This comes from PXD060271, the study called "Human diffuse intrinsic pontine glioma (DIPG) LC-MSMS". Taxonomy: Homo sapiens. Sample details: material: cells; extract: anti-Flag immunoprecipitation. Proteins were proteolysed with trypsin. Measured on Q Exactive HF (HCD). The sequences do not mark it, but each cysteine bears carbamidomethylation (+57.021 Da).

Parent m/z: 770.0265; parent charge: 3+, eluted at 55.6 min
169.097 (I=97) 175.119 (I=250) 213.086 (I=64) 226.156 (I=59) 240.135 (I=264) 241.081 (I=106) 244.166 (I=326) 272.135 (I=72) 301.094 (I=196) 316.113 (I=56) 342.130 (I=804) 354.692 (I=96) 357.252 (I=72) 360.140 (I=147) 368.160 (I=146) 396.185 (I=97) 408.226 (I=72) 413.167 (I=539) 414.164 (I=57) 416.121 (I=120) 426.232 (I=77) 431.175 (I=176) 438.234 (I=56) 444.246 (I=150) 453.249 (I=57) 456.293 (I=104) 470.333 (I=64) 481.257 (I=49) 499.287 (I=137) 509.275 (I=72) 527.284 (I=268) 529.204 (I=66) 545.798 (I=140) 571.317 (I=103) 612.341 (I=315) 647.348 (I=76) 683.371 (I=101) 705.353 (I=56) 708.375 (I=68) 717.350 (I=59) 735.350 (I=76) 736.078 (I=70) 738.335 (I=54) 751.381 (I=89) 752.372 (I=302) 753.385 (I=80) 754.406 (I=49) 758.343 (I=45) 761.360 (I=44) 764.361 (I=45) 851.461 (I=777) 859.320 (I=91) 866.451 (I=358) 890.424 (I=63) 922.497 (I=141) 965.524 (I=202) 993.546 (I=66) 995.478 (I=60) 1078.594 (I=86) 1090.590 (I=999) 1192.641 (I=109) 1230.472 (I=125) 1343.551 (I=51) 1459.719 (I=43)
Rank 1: M(diox)HDLNTDQENLVGTHDAPIR - 90%
PTMs: dioxidation on M1
Bonds covered: 12 of 19
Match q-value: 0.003
Species: Homo sapiens
Precursor neutral mass: 2307.058 Da
Residues whose order the peaks leave open: M1-H2, N5-D7, Q8-E9, G13-T14, A17-I19
Marked peaks: {"y8": 866.451, "y1": 175.119, "y9": 965.524, "b2": 301.094, "b10": 1230.472, "b3": 416.121, "y11": 1192.641, "y4": 456.293, "y5": 571.317, "y6++": 354.692, "b7": 859.320, "y10": 1078.594, "y6": 708.375, "b4": 529.204, "y16++": 890.424, "y18-H2O++": 995.478, "b11": 1343.551, "p-NH3+++": 764.361}